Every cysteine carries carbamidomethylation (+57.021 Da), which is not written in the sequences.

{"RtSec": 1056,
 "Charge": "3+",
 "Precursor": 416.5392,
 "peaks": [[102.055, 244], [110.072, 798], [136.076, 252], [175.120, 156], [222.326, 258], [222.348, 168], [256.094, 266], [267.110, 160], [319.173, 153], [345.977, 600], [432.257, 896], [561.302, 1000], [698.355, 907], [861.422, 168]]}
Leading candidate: IGSEYHELSGR
Probability: 0.99
Could also be: none
PTMs: none; Theoretical neutral mass: 1246.5942 Da; Cleavages seen: 6 of 10
Peak assignments: 102.055 immonium E, 110.072 immonium H, 136.076 immonium Y, 175.120 y1, 267.110 internal HE, 319.173 y3, 432.257 y4, 561.302 y5, 698.355 y6, 861.422 y7

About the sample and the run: The protease here was trypsin. Fragmentation by HCD.